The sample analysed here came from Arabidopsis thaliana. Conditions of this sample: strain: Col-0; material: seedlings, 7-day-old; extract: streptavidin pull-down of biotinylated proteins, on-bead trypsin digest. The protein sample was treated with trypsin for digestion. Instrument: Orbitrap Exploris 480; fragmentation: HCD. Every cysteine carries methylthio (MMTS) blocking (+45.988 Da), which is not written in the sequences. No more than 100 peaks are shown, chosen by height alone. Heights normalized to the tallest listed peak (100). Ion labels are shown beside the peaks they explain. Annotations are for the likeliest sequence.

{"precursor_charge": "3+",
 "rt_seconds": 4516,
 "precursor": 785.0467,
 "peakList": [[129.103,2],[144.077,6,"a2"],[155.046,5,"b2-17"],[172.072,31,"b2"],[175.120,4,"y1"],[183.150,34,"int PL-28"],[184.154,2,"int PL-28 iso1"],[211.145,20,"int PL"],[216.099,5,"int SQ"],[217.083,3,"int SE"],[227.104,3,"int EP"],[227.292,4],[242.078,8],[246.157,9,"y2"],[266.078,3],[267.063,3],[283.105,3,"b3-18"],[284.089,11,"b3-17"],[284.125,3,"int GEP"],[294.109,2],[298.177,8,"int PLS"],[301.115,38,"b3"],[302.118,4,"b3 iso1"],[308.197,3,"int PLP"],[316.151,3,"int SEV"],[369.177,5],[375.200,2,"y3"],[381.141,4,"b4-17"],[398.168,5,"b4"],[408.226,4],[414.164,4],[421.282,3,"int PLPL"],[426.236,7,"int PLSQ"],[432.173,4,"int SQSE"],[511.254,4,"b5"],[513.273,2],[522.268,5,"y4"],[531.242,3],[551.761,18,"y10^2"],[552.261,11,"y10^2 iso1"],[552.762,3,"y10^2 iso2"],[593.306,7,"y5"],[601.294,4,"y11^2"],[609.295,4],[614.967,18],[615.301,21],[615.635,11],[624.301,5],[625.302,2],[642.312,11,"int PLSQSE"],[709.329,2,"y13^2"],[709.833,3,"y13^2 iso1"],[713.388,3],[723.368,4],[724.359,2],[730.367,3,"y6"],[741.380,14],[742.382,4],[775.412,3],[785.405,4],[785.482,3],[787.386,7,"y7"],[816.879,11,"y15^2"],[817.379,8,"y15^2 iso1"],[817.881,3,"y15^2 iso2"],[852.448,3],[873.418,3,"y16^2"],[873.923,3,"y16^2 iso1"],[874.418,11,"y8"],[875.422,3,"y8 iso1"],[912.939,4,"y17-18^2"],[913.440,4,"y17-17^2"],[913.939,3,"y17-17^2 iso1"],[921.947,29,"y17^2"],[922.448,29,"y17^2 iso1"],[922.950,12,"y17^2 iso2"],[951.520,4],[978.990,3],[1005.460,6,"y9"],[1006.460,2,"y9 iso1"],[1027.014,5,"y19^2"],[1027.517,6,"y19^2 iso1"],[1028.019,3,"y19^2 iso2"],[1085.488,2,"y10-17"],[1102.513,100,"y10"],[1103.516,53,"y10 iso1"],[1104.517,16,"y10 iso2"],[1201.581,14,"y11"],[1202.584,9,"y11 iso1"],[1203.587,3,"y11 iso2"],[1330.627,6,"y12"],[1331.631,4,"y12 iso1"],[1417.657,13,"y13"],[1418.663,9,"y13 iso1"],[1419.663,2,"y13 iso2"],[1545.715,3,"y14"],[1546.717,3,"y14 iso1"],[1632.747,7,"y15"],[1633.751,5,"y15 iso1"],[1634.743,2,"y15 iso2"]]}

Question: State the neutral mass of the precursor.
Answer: First m/z − 1.00728, then × 3: 2352.118 Da.

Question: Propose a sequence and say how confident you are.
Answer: {"NGEPLPLSQSEVPMSGHAFEAR": "confident"}

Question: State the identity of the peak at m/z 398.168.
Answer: The ion b4 accounts for m/z 398.168: the first 4 residues (NGEP), charge 1+.

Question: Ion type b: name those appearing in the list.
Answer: b2, b3, b4 and b5.

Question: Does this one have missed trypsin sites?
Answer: None.